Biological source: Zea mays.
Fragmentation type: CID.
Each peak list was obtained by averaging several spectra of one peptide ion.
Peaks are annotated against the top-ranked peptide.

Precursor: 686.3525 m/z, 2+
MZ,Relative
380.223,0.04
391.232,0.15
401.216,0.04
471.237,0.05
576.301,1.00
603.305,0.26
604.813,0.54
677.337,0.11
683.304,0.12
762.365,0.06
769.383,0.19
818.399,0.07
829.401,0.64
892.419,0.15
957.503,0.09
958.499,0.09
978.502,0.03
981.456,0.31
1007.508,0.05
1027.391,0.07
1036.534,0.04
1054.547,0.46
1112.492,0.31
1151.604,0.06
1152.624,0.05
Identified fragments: 391.232 y3 +MIK; 603.305 y5 +PD; 829.401 y7 +PE; 957.503 y8 +K; 1054.547 y9 +P; 1151.604 y10 +P; 576.301 y10^2; 604.813 y11^2 +G; 769.383 b7; 981.456 b9 +PD; 1112.492 b10 +M; 1036.534 y9-H2O; 677.337 prec-H2O^2; 380.223 int(GPPK); 683.304 int(PEPDMI); 958.499 y8 13C; 1152.624 y10 13C
Possible peptides:
  YGPPKPEPDMIK (0.99)
Modifications: none; Chemical formula: C63H98N14O18S; Explained intensity: 90%; Order not shown by the fragments: P6-E7, P8-D9, I11-K12